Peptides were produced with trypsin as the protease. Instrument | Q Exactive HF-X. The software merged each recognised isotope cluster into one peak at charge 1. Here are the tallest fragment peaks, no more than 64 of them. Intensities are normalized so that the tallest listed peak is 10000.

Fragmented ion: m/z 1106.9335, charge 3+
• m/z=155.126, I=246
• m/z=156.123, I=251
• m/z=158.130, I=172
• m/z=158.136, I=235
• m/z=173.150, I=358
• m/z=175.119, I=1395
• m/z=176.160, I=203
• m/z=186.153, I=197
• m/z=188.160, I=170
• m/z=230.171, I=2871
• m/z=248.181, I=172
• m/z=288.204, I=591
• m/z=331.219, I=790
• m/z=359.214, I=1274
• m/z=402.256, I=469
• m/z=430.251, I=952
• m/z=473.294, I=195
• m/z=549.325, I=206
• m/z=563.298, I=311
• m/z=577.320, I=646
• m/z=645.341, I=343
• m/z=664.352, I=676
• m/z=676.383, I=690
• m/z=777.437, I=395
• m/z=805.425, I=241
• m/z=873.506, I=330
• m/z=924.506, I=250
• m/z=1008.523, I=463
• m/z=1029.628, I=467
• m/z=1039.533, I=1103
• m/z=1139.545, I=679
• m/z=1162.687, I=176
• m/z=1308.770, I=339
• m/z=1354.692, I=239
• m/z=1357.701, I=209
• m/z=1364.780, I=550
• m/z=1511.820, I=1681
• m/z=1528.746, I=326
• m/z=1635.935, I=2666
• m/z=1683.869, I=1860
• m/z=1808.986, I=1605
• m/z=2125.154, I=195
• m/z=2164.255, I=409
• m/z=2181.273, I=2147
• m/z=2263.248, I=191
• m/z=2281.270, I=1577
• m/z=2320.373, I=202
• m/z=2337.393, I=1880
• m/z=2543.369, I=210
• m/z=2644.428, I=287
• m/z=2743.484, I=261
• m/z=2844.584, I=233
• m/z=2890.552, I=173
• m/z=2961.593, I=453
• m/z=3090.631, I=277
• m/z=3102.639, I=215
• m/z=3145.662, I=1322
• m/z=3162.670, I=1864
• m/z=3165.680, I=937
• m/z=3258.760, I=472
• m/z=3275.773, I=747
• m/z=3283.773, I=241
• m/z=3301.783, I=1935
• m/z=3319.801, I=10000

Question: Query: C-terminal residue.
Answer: The residue is arginine (R).

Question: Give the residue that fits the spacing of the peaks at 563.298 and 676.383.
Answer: Difference 113.085, in line with leucine or isoleucine (L/I) (residue mass 113.084).

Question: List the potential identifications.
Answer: (tmt)-EAFSLFDK(tmt)DGDGTITTK(tmt)ELGTVMR
Reliability: confident
Also possible: n/a

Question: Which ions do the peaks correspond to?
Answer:
y1 175.119
intact tag 230.171
a1 331.219
b1 359.214
a2 402.256
b2 430.251
a3 549.325
y5 563.298
b3 577.320
DK(tmt)DG internal 645.341
b4 664.352
y6 676.383
b5 777.437
y7 805.425
b6 924.506
b7 1039.533
y8 1162.687
y10 1364.780
b9 1511.820
y13 1635.935
b11 1683.869
y17-NH3 2263.248

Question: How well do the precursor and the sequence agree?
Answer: The deviation from the calculated m/z of 1106.9335 is 0.0 ppm.

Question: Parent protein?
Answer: Calmodulin-1 (CALM1, P0DP23), residues 15 to 38.

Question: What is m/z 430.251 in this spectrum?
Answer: That's b2 at m/z 430.251, in other words the first 2 residues (EA), charge 1+.